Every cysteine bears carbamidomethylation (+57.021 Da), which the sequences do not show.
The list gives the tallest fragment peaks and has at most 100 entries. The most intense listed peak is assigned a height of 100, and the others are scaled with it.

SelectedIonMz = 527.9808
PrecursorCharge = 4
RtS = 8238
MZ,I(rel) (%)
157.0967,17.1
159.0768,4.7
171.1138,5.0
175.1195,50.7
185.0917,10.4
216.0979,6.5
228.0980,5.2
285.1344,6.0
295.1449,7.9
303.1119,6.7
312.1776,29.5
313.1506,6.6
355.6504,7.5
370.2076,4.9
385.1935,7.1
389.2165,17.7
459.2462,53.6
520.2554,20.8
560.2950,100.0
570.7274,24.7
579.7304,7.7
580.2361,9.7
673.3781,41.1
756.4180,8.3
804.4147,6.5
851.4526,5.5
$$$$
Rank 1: PSQMEHAM[Oxidation]ETM[Oxidation]MLTFHR
Confidence: leaning, 70%
Runners-up: PSQM[Oxidation]EHAMETM[Oxidation]MLTFHR (doubtful, 10%); PSQMEHAM[Oxidation]ETMM[Oxidation]LTFHR (doubtful, 10%)
The site of the modification is ambiguous.
From protein: Protein S100-A10 (S100a10, P08207)
Taxon: Mus musculus
Fragment assignments for the first candidate:
175.1195,y1+
312.1776,y2+
459.2462,y3+
560.2950,y4+
673.3781,y5+
804.4147,y6+
185.0917,b2+
313.1506,b3+
355.6504,b6++
579.7304,b10++
570.7274,b10-H2O++
157.0967,a2+
216.0979,internal-SQ
285.1344,internal-FH
580.2361,b10++ 13C

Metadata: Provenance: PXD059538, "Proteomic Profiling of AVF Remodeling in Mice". The sample derives from Mus musculus. The sample: material: inferior vena cava tissue; time: postoperative day 7. Enzyme used for proteolysis: trypsin. Run on Q Exactive HF.